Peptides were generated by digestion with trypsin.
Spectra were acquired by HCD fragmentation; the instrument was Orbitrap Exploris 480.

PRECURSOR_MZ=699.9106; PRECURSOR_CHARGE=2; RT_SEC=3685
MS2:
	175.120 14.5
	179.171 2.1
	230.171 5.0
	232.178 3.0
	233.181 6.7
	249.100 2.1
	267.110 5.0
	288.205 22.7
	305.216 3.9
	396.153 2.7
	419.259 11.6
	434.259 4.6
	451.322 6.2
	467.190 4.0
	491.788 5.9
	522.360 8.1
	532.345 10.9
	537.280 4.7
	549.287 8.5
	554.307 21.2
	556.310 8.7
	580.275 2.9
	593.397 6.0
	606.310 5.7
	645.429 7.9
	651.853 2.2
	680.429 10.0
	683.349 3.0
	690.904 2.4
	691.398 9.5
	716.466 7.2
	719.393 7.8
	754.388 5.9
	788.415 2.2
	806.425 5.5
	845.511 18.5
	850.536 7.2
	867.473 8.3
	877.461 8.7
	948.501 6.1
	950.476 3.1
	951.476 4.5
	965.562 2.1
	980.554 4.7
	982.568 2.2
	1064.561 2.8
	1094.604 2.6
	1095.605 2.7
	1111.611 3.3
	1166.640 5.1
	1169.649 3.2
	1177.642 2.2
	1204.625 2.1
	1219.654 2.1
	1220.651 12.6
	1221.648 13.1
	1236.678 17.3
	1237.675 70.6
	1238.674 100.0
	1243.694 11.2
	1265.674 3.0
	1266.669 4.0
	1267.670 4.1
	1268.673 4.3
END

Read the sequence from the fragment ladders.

Precursor m/z 699.9106, charge 2+, neutral mass 1397.807 Da.

Beginning at water plus a proton (19.018), read the y ions from the C-terminus:
y1 175.120: +156.102 = R
y2 288.205: +113.085 = L/I
y4 554.307: +266.102 = possibly E + H (order not shown)
y5 683.349: +129.042 = E
y6 754.388: +71.039 = A
y7 867.473: +113.085 = L/I
y8 980.554: +113.081 = L/I
Subtract the last y ion from the whole peptide (MH+): 418.26 = N with the terminal +304.21

The b series is read from the N-terminus and starts from a proton (1.007):
b1 419.259: +418.252 = N with the terminal +304.21
b2 532.345: +113.086 = L/I
b3 645.429: +113.084 = L/I
b4 716.466: +71.037 = A
b5 845.511: +129.045 = E
b6 982.568: +137.057 = H
b7 1111.611: +129.043 = E
From the end of the b ladder to the whole peptide (MH+, less water): 269.19 = possibly L/I + R (order not shown)

Result: [TMTpro]-NIIAEHEIR, 1397.795 Da (calculated). These steps cannot tell L from I.

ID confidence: 99%
Ion assignments: y2 288.21 | y4 554.31 | b5 845.51 | y1 175.12 | b1 419.26 | b2 532.35 | precursor-NH3(2+) 691.40 | b7(2+) 556.31 | y7 867.47 | b3 645.43 | b4 716.47 | b6(2+) 491.79 | y6 754.39 | y4-NH3 537.28 | y8 980.55 | internal AEHE 467.19 | tag ion 305.22 | b7 1111.61 | y5 683.35 | internal EHE 396.15 | precursor-H2O(2+) 690.90 | b6 982.57
Apparently also in the isolation window: [TMTpro]-EDGISAAK[TMTpro]/2 at m/z 699.91, with y1 451.32 | y2 522.36 | b2 549.29 | y3 593.40 | b3 606.31 | y4 680.43 | b4 719.39 | b5 806.43 | y6 850.54 | b6 877.46 | b7 948.50 | y7 965.56